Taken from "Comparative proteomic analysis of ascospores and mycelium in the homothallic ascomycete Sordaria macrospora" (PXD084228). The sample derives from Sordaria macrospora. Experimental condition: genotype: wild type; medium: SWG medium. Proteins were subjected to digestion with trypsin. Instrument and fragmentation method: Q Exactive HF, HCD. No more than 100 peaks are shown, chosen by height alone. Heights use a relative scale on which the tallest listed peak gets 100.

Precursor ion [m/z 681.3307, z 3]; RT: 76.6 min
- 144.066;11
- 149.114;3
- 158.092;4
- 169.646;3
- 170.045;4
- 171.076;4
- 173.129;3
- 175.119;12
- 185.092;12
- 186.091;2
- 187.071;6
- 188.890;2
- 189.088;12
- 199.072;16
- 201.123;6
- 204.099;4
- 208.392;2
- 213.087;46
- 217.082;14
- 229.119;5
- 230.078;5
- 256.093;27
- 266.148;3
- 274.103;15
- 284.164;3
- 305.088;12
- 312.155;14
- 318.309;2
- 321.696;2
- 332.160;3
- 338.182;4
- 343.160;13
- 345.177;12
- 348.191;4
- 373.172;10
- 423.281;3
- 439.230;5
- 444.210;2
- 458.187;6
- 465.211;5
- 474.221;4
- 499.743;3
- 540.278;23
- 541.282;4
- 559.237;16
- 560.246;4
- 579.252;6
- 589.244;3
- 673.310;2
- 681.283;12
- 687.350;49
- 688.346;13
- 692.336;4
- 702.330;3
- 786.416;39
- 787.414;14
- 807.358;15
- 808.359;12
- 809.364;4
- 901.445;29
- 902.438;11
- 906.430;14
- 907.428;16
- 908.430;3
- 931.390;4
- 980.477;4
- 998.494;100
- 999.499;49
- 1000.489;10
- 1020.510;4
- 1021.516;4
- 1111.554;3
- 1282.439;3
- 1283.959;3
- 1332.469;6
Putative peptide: DTGVTDLNDLPDVFTTYR
Assignment confidence: firm, 99%
Modified residues: none; Chemical formula: C89H136N22O33; Calculated monoisotopic mass: 2040.9640 Da; Precursor mass error: +3.1 ppm; Explained intensity: 70%; Cleavages seen: 14 of 17; Protein: Cryptochrome DASH (SMACR_01274, A0A8S8ZWB4); Location: 172-189; Organism: Sordaria macrospora; Order taken from the database: D1-T2, N8-L10
Peaks accounted for: 175.12 y1, 338.18 y2, 439.23 y3, 540.28 y4, 687.35 y5, 786.42 y6, 901.45 y7, 998.49 y8, 217.08 b2, 274.10 b3, 373.17 b4, 474.22 b5, 589.24 b6, 702.33 b7, 158.09 y1-NH3, 980.48 y8-H2O, 199.07 b2-H2O, 256.09 b3-H2O, 189.09 a2, 345.18 a4, 173.13 int(VT-CO), 185.09 int(PD-CO), 201.12 int(VT), 213.09 int(PD), 229.12 int(DL), 230.08 int(ND), 312.16 int(PDV), 343.16 int(DLN), 348.19 int(VFT), 444.21 int(TDLN), 458.19 int(DLND), 541.28 y4 13C, 787.41 y6 13C, 999.50 y8 13C